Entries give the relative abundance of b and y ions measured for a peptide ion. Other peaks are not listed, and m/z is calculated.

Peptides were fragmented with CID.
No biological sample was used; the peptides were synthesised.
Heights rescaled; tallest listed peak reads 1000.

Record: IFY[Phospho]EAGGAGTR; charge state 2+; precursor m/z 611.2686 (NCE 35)
```
mz 175.119 ab 10 annotation y1;
mz 261.160 ab 140 annotation b2;
mz 276.167 ab 20 annotation y2;
mz 333.188 ab 160 annotation y3;
mz 404.225 ab 160 annotation y4;
mz 461.247 ab 180 annotation y5;
mz 481.192 ab 20 annotation y9^2;
mz 504.189 ab 300 annotation b3;
mz 518.268 ab 550 annotation y6;
mz 554.727 ab 580 annotation y10^2;
mz 589.305 ab 360 annotation y7;
mz 633.232 ab 160 annotation b4;
mz 704.269 ab 210 annotation b5;
mz 718.348 ab 300 annotation y8;
mz 761.291 ab 70 annotation b6;
mz 818.312 ab 60 annotation b7;
mz 889.349 ab 130 annotation b8;
mz 946.371 ab 20 annotation b9;
mz 961.378 ab 1000 annotation y9;
mz 1047.418 ab 20 annotation b10;
mz 1108.446 ab 70 annotation y10
```

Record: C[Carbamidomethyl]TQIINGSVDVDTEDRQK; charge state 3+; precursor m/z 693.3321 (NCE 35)
```
mz 262.086 ab 50 annotation b2;
mz 338.175 ab 10 annotation y5^2;
mz 388.698 ab 40 annotation y6^2;
mz 390.144 ab 100 annotation b3;
mz 431.272 ab 50 annotation y3;
mz 446.212 ab 30 annotation y7^2;
mz 495.746 ab 40 annotation y8^2;
mz 503.228 ab 100 annotation b4;
mz 546.299 ab 20 annotation y4;
mz 553.260 ab 30 annotation y9^2;
mz 602.794 ab 70 annotation y10^2;
mz 616.312 ab 60 annotation b5;
mz 646.310 ab 50 annotation y11^2;
mz 675.342 ab 370 annotation y5;
mz 730.355 ab 30 annotation b6;
mz 731.842 ab 290 annotation y13^2;
mz 776.390 ab 30 annotation y6;
mz 787.377 ab 20 annotation b7;
mz 788.384 ab 1000 annotation y14^2;
mz 844.926 ab 690 annotation y15^2;
mz 874.409 ab 30 annotation b8;
mz 891.417 ab 40 annotation y7;
mz 902.413 ab 50 annotation b16^2;
mz 908.955 ab 720 annotation y16^2;
mz 959.479 ab 60 annotation y17^2;
mz 966.442 ab 20 annotation b17^2;
mz 990.485 ab 30 annotation y8;
mz 1088.504 ab 20 annotation b10;
mz 1105.512 ab 10 annotation y9
```

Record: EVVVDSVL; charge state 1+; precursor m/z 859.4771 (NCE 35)
```
mz 328.187 ab 21 annotation b3;
mz 427.255 ab 43 annotation b4;
mz 532.298 ab 65 annotation y5;
mz 542.282 ab 86 annotation b5;
mz 629.314 ab 365 annotation b6;
mz 631.366 ab 32 annotation y6;
mz 728.383 ab 1000 annotation b7
```